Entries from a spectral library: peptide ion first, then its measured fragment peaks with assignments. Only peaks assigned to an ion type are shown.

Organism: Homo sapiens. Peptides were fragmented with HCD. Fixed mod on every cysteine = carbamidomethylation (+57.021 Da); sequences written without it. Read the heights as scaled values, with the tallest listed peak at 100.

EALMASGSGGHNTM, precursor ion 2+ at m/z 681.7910
[
[110.071,10] H immonium
[173.092,24] a2+
[183.076,7] b2-H2O+
[201.087,100] b2+
[203.086,6] internal MA
[217.137,13] internal LM-CO
[245.131,8] internal LM
[296.160,38] b3-H2O+
[314.171,60] b3+
[316.171,10] internal ALM
[427.208,10] b4-H2O+
[502.206,12] y4+
[559.225,8] y5+
[616.260,9] y6+
[685.270,9] y7-H2O+
[760.306,40] y8+
[830.303,11] y9-NH3+
[847.333,57] y9+
[900.359,24] y10-H2O+
[918.370,72] y10+
[1049.417,27] y11+
[1162.497,9] y12+
]
Confidence in the match: confident, 99%

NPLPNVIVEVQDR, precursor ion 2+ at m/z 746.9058
[
[175.118,7] y1+
[183.149,3] internal PL-CO
[184.108,4] a2+
[195.076,6] b2-NH3+
[211.144,2] internal PL
[212.102,25] b2+
[307.176,9] b3-H2O+
[308.159,34] b3-NH3+
[311.170,9] internal PNV
[325.186,33] b3+
[418.203,1] y3+
[424.254,6] internal LPNV
[517.265,6] y4+
[523.324,1] internal PNVIV
[584.815,9] y10++
[618.328,2] b6-NH3+
[641.361,4] y11++
[646.316,9] y5+
[858.463,17] y7+
[957.524,6] y8+
[1071.586,5] y9+
[1168.629,100] y10+
[1281.715,4] y11+
]
Confidence in the match: confident, 99%